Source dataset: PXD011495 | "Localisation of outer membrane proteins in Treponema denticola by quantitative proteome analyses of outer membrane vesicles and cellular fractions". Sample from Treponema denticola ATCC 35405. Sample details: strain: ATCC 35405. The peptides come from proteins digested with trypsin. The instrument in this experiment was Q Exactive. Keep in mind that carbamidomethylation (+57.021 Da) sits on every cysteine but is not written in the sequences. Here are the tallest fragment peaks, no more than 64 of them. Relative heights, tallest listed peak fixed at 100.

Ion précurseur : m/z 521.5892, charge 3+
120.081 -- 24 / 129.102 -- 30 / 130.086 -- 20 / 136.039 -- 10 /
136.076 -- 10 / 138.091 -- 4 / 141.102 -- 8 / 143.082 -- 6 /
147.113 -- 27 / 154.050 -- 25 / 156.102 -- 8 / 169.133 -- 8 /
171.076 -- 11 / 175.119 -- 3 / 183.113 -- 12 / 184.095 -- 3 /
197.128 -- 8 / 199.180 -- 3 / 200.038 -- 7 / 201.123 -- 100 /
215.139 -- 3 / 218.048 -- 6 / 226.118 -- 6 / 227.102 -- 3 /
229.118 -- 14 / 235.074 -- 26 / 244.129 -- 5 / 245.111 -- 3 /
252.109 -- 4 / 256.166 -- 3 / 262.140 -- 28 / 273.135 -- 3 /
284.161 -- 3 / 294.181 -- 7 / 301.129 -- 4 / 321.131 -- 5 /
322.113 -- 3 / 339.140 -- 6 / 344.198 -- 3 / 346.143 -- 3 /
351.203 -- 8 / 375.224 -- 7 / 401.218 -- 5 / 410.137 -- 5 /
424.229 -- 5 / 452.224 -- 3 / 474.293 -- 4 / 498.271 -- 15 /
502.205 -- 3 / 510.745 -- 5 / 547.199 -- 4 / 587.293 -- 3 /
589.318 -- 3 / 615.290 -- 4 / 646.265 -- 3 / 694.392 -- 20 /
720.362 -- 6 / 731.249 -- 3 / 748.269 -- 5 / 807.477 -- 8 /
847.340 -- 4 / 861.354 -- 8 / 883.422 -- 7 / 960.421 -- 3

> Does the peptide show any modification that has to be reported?
No, nothing to report.

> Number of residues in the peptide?
13 residues in total.

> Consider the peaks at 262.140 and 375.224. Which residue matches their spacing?
Difference 113.084, in line with leucine or isoleucine (L/I) (residue mass 113.084).

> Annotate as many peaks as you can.
147.113 y1 +K | 262.140 y2 +D | 375.224 y3 +I | 474.293 y4 +V | 589.318 y5 +D | 720.362 y6 +M | 883.422 y7 +Y | 510.745 y8^2 +H | 229.118 b2 +DL | 129.102 y1-18 | 130.086 y1-17 | 244.129 y2-18 | 245.111 y2-17 | 201.123 a2 | 321.131 internal SNH-18 | 339.140 internal SNH | 346.143 internal MDV | 410.137 internal YMD | 452.224 internal LSNH | 502.205 internal SNHY | 547.199 internal HYMD | 136.076 imm(Y)

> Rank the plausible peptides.
DLLSNHYMDVIDK
Estimated confidence: 0.99

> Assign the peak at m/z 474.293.
m/z 474.293, ion y4, the last 4 residues (VIDK), charge 1+.

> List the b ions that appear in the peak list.
b2.

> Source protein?
Cytoplasmic filament protein A (cfpA, Q73PF7), residues 234 to 246.

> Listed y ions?
y1, y2, y3, y4, y5, y6, y7 and y8.